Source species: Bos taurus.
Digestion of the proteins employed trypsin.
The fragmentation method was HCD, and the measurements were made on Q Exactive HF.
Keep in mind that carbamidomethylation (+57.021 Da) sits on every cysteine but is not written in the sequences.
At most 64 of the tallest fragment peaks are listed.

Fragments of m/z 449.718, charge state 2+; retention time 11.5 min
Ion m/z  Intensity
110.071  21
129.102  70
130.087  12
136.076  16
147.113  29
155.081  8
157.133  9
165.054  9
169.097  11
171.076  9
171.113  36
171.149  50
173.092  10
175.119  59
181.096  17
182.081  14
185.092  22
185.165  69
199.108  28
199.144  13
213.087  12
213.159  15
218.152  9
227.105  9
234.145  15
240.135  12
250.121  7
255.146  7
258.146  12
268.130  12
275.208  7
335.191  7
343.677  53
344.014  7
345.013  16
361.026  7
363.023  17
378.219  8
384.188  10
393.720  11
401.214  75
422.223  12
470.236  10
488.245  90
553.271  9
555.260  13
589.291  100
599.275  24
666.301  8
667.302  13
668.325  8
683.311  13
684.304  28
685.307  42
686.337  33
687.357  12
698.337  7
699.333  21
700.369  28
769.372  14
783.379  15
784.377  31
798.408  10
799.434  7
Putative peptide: [Gln->pyro-Glu]-QTPTSPER
Match confidence: high
Mods: cyclisation to pyroglutamate on the N-terminus
Elemental formula: C37H59N11O15
Theoretical neutral mass: 897.4192 Da
Intensity explained: 31%
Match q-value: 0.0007
Observed mass: 897.421 Da
Residues the ladder does not order: Q1-T2, P6-E7
Matched peaks: [(175.119, "y1+"), (185.092, "a2+"), (213.087, "b2+"), (343.677, "y6++"), (384.188, "y3-NH3+"), (401.214, "y3+"), (470.236, "y4-H2O+"), (488.245, "y4+"), (589.291, "y5+")]